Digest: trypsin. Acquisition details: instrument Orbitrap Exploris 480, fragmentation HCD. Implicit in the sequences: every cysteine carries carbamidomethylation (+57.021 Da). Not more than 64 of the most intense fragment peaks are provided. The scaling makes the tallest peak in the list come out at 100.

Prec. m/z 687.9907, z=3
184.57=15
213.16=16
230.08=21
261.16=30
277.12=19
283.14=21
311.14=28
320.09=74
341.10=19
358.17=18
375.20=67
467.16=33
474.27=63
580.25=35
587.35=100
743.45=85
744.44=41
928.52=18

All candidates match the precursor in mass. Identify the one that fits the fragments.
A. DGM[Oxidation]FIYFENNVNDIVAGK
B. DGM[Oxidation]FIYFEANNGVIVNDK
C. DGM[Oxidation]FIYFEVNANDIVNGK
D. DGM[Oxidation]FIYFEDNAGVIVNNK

D; DGM[Oxidation]FIYFEDNAGVIVNNK.

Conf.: 99%
Peaks accounted for: 587.35 (y5) | 743.45 (y7) | 320.09 (b3) | 375.20 (y3) | 474.27 (y4) | 580.25 (b5) | 467.16 (b4) | 261.16 (y2) | 311.14 (internal YF) | 230.08 (internal DN) | 277.12 (internal FE) | 928.52 (y9) | 358.17 (y3-NH3) | 213.16 (internal VI)